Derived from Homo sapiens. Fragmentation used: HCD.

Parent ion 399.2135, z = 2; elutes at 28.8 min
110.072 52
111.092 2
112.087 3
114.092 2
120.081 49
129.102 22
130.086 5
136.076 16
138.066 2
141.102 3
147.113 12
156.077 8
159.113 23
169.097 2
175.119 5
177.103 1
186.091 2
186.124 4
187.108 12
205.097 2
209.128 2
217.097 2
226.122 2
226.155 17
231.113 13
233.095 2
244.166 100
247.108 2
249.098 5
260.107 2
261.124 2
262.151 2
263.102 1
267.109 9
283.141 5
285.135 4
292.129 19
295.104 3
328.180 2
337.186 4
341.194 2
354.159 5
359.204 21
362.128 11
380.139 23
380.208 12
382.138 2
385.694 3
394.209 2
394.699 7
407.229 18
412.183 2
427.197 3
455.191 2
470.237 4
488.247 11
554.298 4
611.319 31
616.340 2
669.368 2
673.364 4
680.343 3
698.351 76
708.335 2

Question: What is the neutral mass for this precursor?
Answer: Subtract 1.00728 from the m/z and multiply the result by 2: 796.412 Da.

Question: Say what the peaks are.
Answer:
mz,ion
120.08,F immonium
129.10,y1-H2O
130.09,y1-NH3
136.08,Y immonium
147.11,y1
159.11,a2
169.10,b2-H2O
177.10,int(GF-CO)
187.11,b2
205.10,int(GF)
226.12,b3-H2O
226.16,y2-H2O
244.17,y2
261.12,int(YP)
292.13,int(SGF)
407.23,y3
455.19,int(SGFY)
554.30,y4
611.32,y5
680.34,y6-H2O
698.35,y6

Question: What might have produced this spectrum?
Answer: {"VSGFYPK": "99%"}

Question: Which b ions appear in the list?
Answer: b2.

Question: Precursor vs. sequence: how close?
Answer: Error in ppm: +0.6 (calculated m/z 399.2132).